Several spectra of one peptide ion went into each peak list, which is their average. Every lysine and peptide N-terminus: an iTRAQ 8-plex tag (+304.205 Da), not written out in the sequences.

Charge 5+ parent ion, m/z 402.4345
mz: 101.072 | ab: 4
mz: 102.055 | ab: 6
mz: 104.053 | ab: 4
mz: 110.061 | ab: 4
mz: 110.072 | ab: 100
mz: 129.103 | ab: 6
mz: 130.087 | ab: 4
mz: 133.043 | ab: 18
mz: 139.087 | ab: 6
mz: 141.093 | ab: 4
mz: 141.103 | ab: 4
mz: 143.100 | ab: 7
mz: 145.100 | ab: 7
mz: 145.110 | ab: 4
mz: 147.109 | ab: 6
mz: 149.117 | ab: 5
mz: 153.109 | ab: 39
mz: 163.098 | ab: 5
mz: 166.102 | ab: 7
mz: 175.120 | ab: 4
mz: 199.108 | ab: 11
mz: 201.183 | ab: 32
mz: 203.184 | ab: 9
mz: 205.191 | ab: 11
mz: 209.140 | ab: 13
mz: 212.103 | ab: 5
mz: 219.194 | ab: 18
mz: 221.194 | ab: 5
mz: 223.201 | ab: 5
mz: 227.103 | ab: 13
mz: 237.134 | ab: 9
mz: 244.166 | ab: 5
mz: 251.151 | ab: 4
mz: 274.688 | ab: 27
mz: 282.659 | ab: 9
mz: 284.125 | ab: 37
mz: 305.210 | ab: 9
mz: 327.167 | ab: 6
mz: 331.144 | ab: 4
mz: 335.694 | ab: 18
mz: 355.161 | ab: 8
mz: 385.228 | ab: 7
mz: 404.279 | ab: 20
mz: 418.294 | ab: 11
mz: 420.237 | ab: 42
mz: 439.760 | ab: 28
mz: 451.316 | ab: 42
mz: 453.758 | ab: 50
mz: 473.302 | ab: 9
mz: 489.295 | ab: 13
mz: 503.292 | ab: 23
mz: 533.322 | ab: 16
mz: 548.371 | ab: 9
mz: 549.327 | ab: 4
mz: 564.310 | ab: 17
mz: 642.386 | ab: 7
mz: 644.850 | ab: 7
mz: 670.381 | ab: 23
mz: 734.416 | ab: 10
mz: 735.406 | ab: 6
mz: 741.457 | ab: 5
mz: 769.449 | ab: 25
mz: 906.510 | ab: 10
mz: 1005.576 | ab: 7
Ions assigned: 451.32 -> y1 +K | 548.37 -> y2 +P | 274.69 -> y2(2+) | 420.24 -> b1 +D | 533.32 -> b2 +I | 670.38 -> b3 +H | 335.69 -> b3(2+) | 769.45 -> b4 +V | 385.23 -> b4(2+) | 906.51 -> b5 +H | 453.76 -> b5(2+) | 1005.58 -> b6 +V | 503.29 -> b6(2+) | 644.85 -> b9(2+) +PEG | 642.39 -> a3 | 741.46 -> a4 | 199.11 -> int TP | 209.14 -> int HV-CO | 227.10 -> int PE | 237.13 -> int HV | 251.15 -> int IH | 284.13 -> int PEG | 327.17 -> int GATP | 355.16 -> int PEGA | 102.06 -> imm E | 110.07 -> imm H | 305.21 -> whole tag
Best candidate: DIHVHVPEGATPK [near certain]
PTMs: only the fixed ones
Calculated monoisotopic mass: 2007.1363 Da
Intensity explained: 60%
Cleavages seen: 9 of 12
Protein: Lon protease (lon, P0A9M0)
Species: Escherichia coli

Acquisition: Derived from Escherichia coli. These are HCD spectra.